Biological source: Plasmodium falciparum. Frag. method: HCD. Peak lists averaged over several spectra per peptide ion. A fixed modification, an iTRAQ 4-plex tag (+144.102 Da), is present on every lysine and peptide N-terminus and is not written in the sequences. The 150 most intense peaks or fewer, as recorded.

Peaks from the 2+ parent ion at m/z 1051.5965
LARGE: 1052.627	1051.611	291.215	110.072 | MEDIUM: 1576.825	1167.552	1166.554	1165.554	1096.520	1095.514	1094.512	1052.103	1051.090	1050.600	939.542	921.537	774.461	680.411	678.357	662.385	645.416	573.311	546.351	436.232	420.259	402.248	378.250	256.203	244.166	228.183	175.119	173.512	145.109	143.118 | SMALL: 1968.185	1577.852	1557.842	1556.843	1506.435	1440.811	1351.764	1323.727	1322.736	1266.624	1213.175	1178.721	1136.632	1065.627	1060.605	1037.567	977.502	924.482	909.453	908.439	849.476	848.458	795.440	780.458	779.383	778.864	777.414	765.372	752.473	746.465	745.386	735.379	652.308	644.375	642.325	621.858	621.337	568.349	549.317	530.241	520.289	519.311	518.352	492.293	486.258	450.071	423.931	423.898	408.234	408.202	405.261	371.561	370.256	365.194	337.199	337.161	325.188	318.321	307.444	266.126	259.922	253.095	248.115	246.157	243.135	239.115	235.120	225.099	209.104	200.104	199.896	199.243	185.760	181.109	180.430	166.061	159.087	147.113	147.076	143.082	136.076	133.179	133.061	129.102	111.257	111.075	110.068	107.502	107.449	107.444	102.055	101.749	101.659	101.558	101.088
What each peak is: 291.215: y1 +K; 420.259: y2 +E; 662.385: y4 +EL; 777.414: y5 +D; 924.482: y6 +F; 1037.567: y7 +L; 1136.632: y8 +V; 1322.736: y10 +SV; 1556.843: y12 +PH; 546.351: b2 +EK; 780.458: b4 +PH; 1065.627: b7 +SVV; 1178.721: b8 +L; 1440.811: b10 +FD; 402.248: y2-H2O; 644.375: y4-H2O; 849.476: b5-H2O; 246.157: a1; 518.352: a2; 752.473: a4; 1051.611: p++; 520.289: int PHSVV; 102.055: imm. E; 110.072: imm. H; 145.109: tag ion; 111.075: imm. H isotope; 1052.103: p++ isotope; 1323.727: y10 isotope; 1557.842: y12 isotope
Plausible peptides:
* EKPHSVVLFDELEK [0.99]
Mods: only the fixed ones
Calculated mass: 2101.1785 Da
Bonds covered: 9 of 13